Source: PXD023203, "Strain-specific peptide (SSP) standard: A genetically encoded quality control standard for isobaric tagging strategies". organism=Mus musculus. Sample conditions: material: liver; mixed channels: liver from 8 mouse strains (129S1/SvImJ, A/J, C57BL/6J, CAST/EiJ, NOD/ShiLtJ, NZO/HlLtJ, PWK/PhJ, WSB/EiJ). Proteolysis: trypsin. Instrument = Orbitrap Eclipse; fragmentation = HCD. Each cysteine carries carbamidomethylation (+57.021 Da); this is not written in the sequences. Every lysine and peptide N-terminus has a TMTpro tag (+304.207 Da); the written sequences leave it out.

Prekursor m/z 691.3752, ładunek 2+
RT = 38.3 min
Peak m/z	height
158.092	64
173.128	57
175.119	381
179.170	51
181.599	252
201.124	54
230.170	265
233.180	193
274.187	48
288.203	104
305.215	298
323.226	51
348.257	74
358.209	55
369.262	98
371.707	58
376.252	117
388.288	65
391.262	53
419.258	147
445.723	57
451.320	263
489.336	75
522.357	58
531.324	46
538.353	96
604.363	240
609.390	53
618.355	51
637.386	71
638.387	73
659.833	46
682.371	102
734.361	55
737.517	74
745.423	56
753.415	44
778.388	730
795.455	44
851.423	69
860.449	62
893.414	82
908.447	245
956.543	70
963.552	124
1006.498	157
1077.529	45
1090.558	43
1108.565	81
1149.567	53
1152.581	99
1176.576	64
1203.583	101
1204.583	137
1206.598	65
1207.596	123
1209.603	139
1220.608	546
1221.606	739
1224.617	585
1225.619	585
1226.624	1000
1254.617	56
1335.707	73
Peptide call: ALDCSGVTVR
Reliability: 99%
Other candidates: none
Explained intensity: 29% | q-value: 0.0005 | From protein: Nicotinate phosphoribosyltransferase (Naprt, Q8CC86) | Location: 98-107 | Organism: Mus musculus | Observed mass: 1380.736 Da
Assigned peaks:
- 175.119: y1
- 274.187: y2
- 531.324: y5
- 618.355: y6
- 778.388: y7
- 893.414: y8
- 1006.498: y9
- 376.252: b1
- 489.336: b2
- 604.363: b3
- 851.423: b5
- 908.447: b6
- 1108.565: b8
- 158.092: y1-NH3
- 358.209: y3-NH3
- 1090.558: b8-H2O
- 348.257: a1
- 682.371: precursor-H2O++
- 305.215: whole tag